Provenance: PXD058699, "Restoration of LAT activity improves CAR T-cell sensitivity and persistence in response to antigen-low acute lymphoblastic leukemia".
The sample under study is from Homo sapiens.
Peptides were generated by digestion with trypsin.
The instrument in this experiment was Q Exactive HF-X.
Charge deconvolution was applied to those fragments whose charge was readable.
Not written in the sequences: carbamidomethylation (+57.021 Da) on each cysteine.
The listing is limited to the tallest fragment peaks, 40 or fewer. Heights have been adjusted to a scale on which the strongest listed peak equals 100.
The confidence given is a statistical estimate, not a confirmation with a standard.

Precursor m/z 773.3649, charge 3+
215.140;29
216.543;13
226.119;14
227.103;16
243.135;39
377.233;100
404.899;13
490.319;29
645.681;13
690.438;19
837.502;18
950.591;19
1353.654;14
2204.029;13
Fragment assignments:
* 377.233 = y(3)+ +PEK(+4)
* 490.319 = y(4)+ +L
* 690.438 = y(6)+ +TV
* 837.502 = y(7)+ +F
* 950.591 = y(8)+ +L
* 243.135 = b(2)+ +IE
* 215.140 = a(2)+
* 226.119 = internal-PQ
* 227.103 = internal-PE
Likeliest peptide: IEEAMDGSET(ph)PQLFTVLPEK(+4) (confidence 75%); IEEAMDGS(ph)ETPQLFTVLPEK(+4) (confidence 15%)
Localization is not certain.
From protein: Splicing factor 3B subunit 2 (SF3B2, Q13435)
Taxon: Homo sapiens
Measured neutral mass: 2317.073 Da